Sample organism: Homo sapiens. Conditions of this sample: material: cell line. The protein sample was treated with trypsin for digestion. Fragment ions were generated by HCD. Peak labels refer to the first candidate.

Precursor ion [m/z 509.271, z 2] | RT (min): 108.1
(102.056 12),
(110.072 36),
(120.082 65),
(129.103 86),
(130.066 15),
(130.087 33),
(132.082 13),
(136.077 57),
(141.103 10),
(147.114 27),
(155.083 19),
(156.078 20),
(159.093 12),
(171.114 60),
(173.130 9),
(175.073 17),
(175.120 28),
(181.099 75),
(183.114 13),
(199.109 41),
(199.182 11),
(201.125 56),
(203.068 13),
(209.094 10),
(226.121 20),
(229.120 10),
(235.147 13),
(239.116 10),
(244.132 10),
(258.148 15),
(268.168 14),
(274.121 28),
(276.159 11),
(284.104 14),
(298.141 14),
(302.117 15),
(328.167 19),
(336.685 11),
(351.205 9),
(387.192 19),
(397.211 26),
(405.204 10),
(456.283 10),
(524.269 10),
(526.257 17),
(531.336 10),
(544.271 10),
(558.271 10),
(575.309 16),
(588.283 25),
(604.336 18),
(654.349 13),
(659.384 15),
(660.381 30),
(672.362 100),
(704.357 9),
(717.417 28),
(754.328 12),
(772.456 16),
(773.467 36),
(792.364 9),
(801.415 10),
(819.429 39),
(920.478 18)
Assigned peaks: imm(E) at 102.056 | imm(F) at 120.082 | y(1)-H2O at 129.103 | y(1)-NH3 at 130.087 | y(1) at 147.114 | PG internal at 155.083 | a(2) at 171.114 | b(2)-H2O at 181.099 | b(2) at 199.109 | y(2)-H2O at 258.148 | PGI internal at 268.168 | y(2) at 276.159 | b(3)-H2O at 328.167 | y(6)²⁺ at 336.685 | y(3)-H2O at 387.192 | PGIE internal at 397.211 | y(3) at 405.204 | PGIEE internal at 526.257 | y(5) at 575.309 | y(6)-H2O at 654.349 | y(6) at 672.362 | y(7)-H2O at 801.415 | y(7) at 819.429 | y(8) at 920.478
Rank 1: PTFPGIEEK - confident
Mods: none
Elemental formula: C47H72N10O15
Source protein: Receptor-interacting serine/threonine-protein kinase 1 (RIPK1, Q13546)